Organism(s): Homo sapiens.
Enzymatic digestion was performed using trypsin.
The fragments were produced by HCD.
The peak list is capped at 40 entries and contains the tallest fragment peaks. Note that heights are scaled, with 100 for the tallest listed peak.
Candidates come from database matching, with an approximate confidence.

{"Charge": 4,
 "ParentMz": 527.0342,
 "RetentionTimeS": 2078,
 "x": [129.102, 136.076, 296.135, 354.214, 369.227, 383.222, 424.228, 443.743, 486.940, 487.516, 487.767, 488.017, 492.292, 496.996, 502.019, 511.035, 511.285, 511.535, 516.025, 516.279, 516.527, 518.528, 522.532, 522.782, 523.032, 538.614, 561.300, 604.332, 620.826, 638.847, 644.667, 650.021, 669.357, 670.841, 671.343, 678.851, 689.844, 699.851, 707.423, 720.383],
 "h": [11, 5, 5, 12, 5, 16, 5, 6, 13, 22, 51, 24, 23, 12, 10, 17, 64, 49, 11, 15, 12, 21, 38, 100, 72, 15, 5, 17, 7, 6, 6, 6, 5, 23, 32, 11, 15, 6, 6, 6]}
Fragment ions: 522.78 is p-17^4, 523.03 is p-17^4 isotope, 487.77 is y8-17^2, 522.53 is p-18^4, 671.34 is y11^2 isotope, 670.84 is y11^2, 492.29 is y4, 487.52 is y16^4, 511.04 is p-64^4, 383.22 is b7^2, 538.61 is b14^3, 354.21 is y6^2, 638.85 is y11-64^2, 699.85 is b12^2, 720.38 is y12^2, 707.42 is y6, 296.14 is b3, 561.30 is y14^3, 424.23 is b4
First choice: TGHKNKVTM(ox)TFHSKFGIR - 0.90
Elemental formula: C93H149N29O25S
Mass error: +3.6 ppm
Share of listed intensity explained: 59%
Backbone bonds with an ion: 7 of 17
Protein match: Cysteine dioxygenase type 1 (CDO1, Q16878)
Position in protein: 171-188
Organism: Homo sapiens
Precursor neutral mass: 2104.108 Da
Order not shown by the fragments: T1-G2, N5-K6, T8-H12, S13-K14, F15-R18